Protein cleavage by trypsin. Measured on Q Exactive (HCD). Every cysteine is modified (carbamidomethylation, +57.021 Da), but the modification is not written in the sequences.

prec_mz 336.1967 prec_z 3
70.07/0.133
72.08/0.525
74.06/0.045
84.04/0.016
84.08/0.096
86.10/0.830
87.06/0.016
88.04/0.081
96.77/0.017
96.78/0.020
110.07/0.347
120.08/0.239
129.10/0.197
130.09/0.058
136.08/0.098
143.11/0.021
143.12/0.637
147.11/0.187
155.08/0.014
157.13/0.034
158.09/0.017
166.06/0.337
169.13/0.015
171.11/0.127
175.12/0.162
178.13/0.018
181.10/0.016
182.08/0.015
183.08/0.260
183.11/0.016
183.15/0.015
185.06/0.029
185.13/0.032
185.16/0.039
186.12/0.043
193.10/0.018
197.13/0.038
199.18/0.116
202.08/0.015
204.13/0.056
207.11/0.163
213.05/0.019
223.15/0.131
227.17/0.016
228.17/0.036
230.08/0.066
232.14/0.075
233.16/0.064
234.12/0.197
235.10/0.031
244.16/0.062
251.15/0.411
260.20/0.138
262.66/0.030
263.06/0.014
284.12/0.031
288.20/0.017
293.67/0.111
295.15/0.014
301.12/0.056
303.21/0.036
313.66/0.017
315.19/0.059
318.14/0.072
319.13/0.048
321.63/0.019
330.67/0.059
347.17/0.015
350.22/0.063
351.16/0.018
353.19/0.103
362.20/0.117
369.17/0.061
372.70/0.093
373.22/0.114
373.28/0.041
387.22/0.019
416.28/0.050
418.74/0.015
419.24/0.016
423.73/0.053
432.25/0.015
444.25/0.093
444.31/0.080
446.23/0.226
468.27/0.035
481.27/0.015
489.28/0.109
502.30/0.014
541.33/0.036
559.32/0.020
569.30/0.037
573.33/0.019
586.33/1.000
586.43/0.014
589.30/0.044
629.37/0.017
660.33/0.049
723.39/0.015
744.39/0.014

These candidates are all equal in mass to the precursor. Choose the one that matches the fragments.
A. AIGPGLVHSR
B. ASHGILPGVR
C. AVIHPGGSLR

C
Match counts for b and y ions: 4 for A, 2 for B and 11 for C.

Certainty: 0.99
Assignments: 70.07 (immonium P); 72.08 (immonium V); 86.10 (immonium L/I); 110.07 (immonium H); 143.12 (a2); 155.08 (int PG); 158.09 (y1-NH3); 171.11 (b2); 175.12 (y1); 202.08 (int GGS); 223.15 (int IH-CO); 251.15 (int IH); 288.20 (y2); 293.67 (y6 2+); 353.19 (y7-H2O 2+); 362.20 (y7 2+); 418.74 (y8 2+); 419.24 (y8 2+ iso1); 432.25 (y4); 468.27 (y9 2+); 489.28 (y5); 569.30 (y6-NH3); 586.33 (y6); 723.39 (y7)